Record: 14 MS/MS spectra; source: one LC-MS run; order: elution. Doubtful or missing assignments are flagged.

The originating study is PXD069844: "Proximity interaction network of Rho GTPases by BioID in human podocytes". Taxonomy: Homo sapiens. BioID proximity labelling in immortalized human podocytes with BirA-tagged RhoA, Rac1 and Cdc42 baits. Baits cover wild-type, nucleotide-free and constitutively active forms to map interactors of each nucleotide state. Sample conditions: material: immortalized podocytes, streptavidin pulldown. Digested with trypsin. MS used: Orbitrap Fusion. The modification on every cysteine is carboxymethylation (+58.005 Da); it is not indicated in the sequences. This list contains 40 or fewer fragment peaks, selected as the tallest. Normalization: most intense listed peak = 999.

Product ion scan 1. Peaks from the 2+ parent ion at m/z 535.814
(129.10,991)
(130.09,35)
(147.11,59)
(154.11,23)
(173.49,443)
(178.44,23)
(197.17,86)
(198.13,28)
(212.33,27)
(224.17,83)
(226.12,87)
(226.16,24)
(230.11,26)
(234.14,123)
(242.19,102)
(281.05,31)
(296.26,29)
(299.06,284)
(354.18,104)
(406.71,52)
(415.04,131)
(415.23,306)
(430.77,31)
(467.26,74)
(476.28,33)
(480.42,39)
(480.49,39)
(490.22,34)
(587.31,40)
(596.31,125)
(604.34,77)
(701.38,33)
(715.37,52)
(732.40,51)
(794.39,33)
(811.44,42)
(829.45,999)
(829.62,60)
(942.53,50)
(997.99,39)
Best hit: KIPQQLESK
Confidence in the match: 99%
Runners-up: nothing close
Molecular formula: C47H83N13O15; Calculated monoisotopic mass: 1069.6132 Da; From protein: Eukaryotic translation initiation factor 5B (EIF5B, O60841); Order taken from the database: L6-E7
Peak assignments: 129.10 is y1-H2O; 130.09 is y1-NH3; 147.11 is y1; 198.13 is int. PQ-CO; 224.17 is b2-H2O; 226.12 is int. PQ; 234.14 is y2; 242.19 is b2; 354.18 is int. PQQ; 406.71 is y7-NH3++; 415.23 is y7++; 467.26 is int. IPQQ; 476.28 is y4; 587.31 is y5-NH3; 596.31 is int. PQQLE; 604.34 is y5; 715.37 is y6-NH3; 732.40 is y6; 811.44 is y7-H2O; 829.45 is y7; 942.53 is y8

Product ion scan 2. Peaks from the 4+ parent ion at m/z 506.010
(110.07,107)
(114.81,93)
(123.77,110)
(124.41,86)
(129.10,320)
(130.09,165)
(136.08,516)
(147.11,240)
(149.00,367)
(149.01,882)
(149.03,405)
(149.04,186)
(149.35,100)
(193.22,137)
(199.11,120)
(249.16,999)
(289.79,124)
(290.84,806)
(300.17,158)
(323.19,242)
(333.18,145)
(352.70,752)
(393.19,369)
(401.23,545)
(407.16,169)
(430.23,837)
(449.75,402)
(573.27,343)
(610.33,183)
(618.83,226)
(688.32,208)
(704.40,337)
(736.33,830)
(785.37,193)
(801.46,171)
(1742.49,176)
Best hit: RKGPQHPPPPSGPEEPGEK
Confidence in the match: 90%
Runners-up: nothing close
Molecular formula: C88H137N27O28; Calculated monoisotopic mass: 2020.0126 Da; From protein: Protein diaphanous homolog 3 (DIAPH3, Q9NSV4); Order taken from the database: R1-H6, P9-G12, G17-E18
Peak assignments: 110.07 is H immonium; 129.10 is y1-H2O; 130.09 is y1-NH3; 147.11 is y1; 300.17 is b8+++; 333.18 is y3; 352.70 is b6++; 393.19 is y7++; 401.23 is b7++; 430.23 is y4; 449.75 is b8++; 610.33 is b12-NH3++; 618.83 is b12++; 688.32 is y6; 704.40 is b6; 785.37 is y7; 801.46 is b7

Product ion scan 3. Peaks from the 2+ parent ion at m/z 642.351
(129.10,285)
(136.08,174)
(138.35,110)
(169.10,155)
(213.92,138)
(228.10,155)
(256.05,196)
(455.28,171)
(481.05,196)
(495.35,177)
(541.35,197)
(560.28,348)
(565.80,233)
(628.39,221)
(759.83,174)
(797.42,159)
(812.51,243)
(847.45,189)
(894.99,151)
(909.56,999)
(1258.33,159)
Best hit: TGSEPALSPAVVR
Confidence in the match: 90%
Runners-up: nothing close
Molecular formula: C55H94N16O19; Calculated monoisotopic mass: 1282.6881 Da; From protein: Breast cancer anti-estrogen resistance protein 3 (BCAR3, O75815); Order taken from the database: T1-E4, A6-L7, P9-R13
Peak assignments: 228.10 is b3-H2O; 455.28 is y9++; 541.35 is y5; 628.39 is y6; 812.51 is y8; 909.56 is y9

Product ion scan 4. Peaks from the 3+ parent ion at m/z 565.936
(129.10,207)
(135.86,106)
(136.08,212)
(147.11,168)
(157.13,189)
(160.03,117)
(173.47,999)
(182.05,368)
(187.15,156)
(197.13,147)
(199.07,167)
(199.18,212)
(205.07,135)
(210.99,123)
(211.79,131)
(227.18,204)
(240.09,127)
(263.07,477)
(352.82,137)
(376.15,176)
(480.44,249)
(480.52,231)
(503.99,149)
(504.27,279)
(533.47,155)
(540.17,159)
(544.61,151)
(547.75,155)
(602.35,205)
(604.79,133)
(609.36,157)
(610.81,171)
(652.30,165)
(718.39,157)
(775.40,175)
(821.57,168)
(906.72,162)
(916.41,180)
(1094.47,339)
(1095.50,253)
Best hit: DM(+15.99)LLLACSQDEQKK
Confidence in the match: 90%
Runners-up: nothing close
Molecular formula: C69H118N18O27S2; Calculated monoisotopic mass: 1694.7855 Da; From protein: Rho-associated protein kinase 1 (ROCK1, Q13464); Order taken from the database: D1-M2, A6-S8, Q9-K13
Peak assignments: 129.10 is y1-H2O; 147.11 is y1; 199.07 is b2-CH4SO; 263.07 is b2; 376.15 is b3; 544.61 is parent-CH4SO+++; 547.75 is y9++; 609.36 is b6-CH4SO; 775.40 is y6; 1094.47 is y9

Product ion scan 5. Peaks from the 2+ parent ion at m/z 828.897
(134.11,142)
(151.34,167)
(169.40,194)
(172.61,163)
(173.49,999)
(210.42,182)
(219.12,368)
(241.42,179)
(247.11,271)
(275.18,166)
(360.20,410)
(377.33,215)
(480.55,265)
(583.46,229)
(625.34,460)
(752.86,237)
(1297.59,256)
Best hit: M(+15.99)VLTNYM(+15.99)FPQQPR
Confidence in the match: 90%
Runners-up: nothing close
Molecular formula: C73H113N19O21S2; Calculated monoisotopic mass: 1655.7800 Da; From protein: Erbin (ERBIN, Q96RT1); Order taken from the database: M1-V2, T4-F8, P9-R13
Peak assignments: 219.12 is a2; 247.11 is b2; 360.20 is b3; 625.34 is y5; 1297.59 is y10

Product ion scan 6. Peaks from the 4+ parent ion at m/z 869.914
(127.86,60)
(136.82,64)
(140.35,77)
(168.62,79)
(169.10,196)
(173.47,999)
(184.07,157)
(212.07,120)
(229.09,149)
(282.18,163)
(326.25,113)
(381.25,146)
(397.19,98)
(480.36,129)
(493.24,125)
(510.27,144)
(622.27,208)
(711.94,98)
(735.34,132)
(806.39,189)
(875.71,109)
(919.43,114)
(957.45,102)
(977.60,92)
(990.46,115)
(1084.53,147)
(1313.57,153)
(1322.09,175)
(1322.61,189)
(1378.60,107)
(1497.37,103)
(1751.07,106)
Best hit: NNPAIVIIGNNGQIHYDHQNDGASQALASCQR
Confidence in the match: 60%
Runners-up: anything else - 40%
Peak assignments: 212.07 is b2-NH3; 229.09 is b2; 282.18 is int. PAI; 326.25 is int. IVI; 381.25 is int. PAIV; 397.19 is b4; 493.24 is b5-NH3; 510.27 is b5; 622.27 is y5; 735.34 is y6; 806.39 is y7; 1378.60 is y13

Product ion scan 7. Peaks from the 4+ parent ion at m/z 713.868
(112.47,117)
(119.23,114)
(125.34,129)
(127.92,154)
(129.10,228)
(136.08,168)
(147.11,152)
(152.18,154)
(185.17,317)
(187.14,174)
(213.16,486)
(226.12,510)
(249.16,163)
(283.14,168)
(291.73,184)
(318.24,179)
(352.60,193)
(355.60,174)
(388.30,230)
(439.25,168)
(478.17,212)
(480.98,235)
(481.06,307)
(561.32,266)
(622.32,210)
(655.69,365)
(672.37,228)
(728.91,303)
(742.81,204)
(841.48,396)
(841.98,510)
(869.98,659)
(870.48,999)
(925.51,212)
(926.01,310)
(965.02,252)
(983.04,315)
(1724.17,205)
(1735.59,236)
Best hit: VLEEVCASPQGPGALFVQSHLEDLKK
Confidence in the match: 90%
Runners-up: nothing close
Molecular formula: C126H202N32O41S; Calculated monoisotopic mass: 2851.4426 Da; From protein: RRP12-like protein (RRP12, Q5JTH9); Order taken from the database: V1-L2, E3-Q10, P12-A14, F16-D23, L24-K25
Peak assignments: 129.10 is y1-H2O; 147.11 is y1; 185.17 is a2; 213.16 is b2; 226.12 is int. PGA; 283.14 is int. PQG; 388.30 is y3; 561.32 is y15+++; 672.37 is y11++; 728.91 is y12++; 841.48 is y15++; 841.98 is y15++ iso1; 869.98 is y16++; 870.48 is y16++ iso1; 925.51 is y17-NH3++

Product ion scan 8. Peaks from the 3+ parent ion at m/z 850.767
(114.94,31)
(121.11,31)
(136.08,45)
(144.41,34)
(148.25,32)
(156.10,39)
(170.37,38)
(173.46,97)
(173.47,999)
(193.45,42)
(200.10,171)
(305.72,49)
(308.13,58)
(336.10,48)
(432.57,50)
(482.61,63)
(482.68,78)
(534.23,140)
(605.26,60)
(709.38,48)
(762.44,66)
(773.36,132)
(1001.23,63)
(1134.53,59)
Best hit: AQVPGSSPGLLSLSLNQQPAAPECK
Confidence in the match: 60%
Runners-up: anything else - 40%
Peak assignments: 200.10 is b2; 308.13 is y2; 534.23 is y4; 605.26 is y5; 773.36 is y7

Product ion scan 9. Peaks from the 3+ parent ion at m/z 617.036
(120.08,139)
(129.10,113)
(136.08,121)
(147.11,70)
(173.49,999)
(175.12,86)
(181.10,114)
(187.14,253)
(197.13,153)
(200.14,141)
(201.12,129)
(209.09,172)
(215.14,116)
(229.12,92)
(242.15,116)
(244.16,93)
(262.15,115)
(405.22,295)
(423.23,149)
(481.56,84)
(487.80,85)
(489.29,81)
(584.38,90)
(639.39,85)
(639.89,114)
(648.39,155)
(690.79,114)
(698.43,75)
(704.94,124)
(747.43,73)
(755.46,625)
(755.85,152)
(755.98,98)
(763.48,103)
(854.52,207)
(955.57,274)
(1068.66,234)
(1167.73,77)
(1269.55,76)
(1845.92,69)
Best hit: EPLTIQVLTVGNALRPK
Confidence in the match: 99%
Runners-up: nothing close
Molecular formula: C83H145N23O24; Calculated monoisotopic mass: 1848.0833 Da; From protein: A disintegrin and metalloproteinase with thrombospondin motifs 1 (ADAMTS1, Q9UHI8); Order taken from the database: E1-T4, A13-R15
Peak assignments: 129.10 is y1-H2O; 147.11 is y1; 209.09 is b2-H2O; 244.16 is y2; 423.23 is b4-H2O; 584.38 is y5; 639.39 is y12-H2O++; 639.89 is y12-NH3++; 648.39 is y12++; 698.43 is y6; 704.94 is y13++; 755.46 is y7; 854.52 is y8; 955.57 is y9; 1068.66 is y10; 1167.73 is y11

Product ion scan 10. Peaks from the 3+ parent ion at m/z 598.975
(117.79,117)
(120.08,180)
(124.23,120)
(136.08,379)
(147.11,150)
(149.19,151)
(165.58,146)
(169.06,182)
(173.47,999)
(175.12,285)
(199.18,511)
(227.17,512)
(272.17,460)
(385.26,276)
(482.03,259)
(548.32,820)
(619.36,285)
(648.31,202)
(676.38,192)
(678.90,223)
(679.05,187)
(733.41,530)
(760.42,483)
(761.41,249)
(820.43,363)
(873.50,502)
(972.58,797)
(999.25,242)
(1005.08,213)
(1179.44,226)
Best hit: LPCIYLVDSGGAYLPR
Confidence in the match: 99%
Runners-up: nothing close
Molecular formula: C82H127N19O24S; Calculated monoisotopic mass: 1793.9022 Da; From protein: Methylcrotonoyl-CoA carboxylase beta chain, mitochondrial (MCCC2, Q9HCC0); Order taken from the database: L1-Y5, L6-D8
Peak assignments: 136.08 is Y immonium; 175.12 is y1; 272.17 is y2; 385.26 is y3; 548.32 is y4; 619.36 is y5; 648.31 is b5; 676.38 is y6; 733.41 is y7; 820.43 is y8

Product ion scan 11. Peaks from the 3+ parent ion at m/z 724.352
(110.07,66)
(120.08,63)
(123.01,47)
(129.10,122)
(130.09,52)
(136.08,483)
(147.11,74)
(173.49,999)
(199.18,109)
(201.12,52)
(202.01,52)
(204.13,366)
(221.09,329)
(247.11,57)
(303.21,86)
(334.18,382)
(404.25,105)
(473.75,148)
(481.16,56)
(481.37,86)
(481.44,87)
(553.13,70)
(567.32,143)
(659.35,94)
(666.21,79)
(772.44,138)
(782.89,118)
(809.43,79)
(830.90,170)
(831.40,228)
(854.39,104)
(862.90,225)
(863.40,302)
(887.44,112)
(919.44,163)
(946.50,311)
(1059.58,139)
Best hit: YGIICM(+15.99)EDLIHEIYTVGK
Confidence in the match: 99%
Runners-up: nothing close
Molecular formula: C97H151N21O31S2; Calculated monoisotopic mass: 2170.0326 Da; From protein: Large ribosomal subunit protein uL30 (RPL7, P18124); Order taken from the database: Y1-G2, C5-L9, E12-I13
Peak assignments: 110.07 is H immonium; 129.10 is y1-H2O; 130.09 is y1-NH3; 136.08 is Y immonium; 147.11 is y1; 201.12 is int. TV; 204.13 is y2; 221.09 is b2; 303.21 is y3; 334.18 is b3; 404.25 is y4; 473.75 is y8++; 553.13 is int. CM(+15.99)ED; 567.32 is y5; 809.43 is y7; 830.90 is y14-CH4SO++; 831.40 is y14-CH4SO++ iso1; 854.39 is y14-NH3++; 862.90 is y14++; 863.40 is y14++ iso1; 887.44 is y15-CH4SO++; 919.44 is y15++; 946.50 is y8; 1059.58 is y9

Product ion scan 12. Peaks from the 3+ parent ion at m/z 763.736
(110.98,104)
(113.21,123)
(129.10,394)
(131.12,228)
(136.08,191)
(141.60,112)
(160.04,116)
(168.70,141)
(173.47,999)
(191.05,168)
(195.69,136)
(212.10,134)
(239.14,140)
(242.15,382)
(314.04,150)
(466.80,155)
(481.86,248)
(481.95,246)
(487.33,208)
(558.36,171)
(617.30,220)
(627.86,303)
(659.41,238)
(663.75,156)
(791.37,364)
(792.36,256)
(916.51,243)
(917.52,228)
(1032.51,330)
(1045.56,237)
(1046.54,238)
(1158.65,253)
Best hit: LQSSPDYLQVLEEQTALNKI
Confidence in the match: 90%
Runners-up: nothing close
Molecular formula: C101H165N25O35; Calculated monoisotopic mass: 2288.1900 Da; From protein: SLIT and NTRK-like protein 4 (SLITRK4, Q8IW52); Order taken from the database: L1-Q2, S3-Y7, L8-Q9, E13-Q14, L17-I20
Peak assignments: 136.08 is Y immonium; 242.15 is b2; 487.33 is y4; 558.36 is y5; 659.41 is y6; 791.37 is b7; 916.51 is y8; 1032.51 is b9; 1045.56 is y9; 1158.65 is y10

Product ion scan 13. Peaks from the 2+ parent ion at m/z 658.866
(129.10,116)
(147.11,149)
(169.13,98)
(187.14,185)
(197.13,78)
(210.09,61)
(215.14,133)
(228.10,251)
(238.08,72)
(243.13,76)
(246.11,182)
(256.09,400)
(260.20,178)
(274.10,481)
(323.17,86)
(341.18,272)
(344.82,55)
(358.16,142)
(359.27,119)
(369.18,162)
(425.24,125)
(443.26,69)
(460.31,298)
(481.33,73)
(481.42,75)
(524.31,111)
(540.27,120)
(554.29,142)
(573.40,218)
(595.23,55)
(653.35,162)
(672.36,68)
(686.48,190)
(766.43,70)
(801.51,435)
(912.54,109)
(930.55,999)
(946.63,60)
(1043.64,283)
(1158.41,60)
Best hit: DGTIEDIITVLK
Confidence in the match: 99%
Runners-up: nothing close
Molecular formula: C58H101N13O21; Calculated monoisotopic mass: 1315.7235 Da; From protein: Formin-like protein 3 (FMNL3, Q8IVF7); Order taken from the database: D1-T3
Peak assignments: 129.10 is y1-H2O; 147.11 is y1; 187.14 is int. TI-CO; 197.13 is int. TI-H2O; 215.14 is int. TI; 243.13 is int. IE; 246.11 is a3; 256.09 is b3-H2O; 260.20 is y2; 274.10 is b3; 358.16 is int. IED; 359.27 is y3; 369.18 is b4-H2O; 460.31 is y4; 573.40 is y5; 686.48 is y6; 801.51 is y7; 912.54 is y8-H2O; 930.55 is y8; 1043.64 is y9

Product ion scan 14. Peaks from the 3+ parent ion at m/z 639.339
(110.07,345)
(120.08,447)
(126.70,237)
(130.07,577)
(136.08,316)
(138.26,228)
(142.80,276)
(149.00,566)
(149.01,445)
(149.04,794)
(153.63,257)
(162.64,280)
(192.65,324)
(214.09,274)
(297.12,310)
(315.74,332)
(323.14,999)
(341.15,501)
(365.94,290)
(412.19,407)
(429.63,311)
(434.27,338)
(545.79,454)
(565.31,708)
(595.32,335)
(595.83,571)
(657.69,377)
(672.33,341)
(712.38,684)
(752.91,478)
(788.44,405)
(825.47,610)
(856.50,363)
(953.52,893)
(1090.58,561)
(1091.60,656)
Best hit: (-17.03)-QTQATTLVHQIFGGYLR
Confidence in the match: 99%
Runners-up: nothing close
Molecular formula: C87H134N24O25; Calculated monoisotopic mass: 1914.9952 Da; From protein: Ubiquitin carboxyl-terminal hydrolase 36 (USP36, Q9P275); Order taken from the database: Q1-Q3, T5-L7, G13-R17
Peak assignments: 110.07 is H immonium; 120.08 is F immonium; 136.08 is Y immonium; 323.14 is b3-H2O; 341.15 is b3; 412.19 is b4; 545.79 is y9++; 565.31 is y5; 595.32 is y10++; 712.38 is y6; 752.91 is y13++; 788.44 is y14++; 825.47 is y7; 953.52 is y8; 1090.58 is y9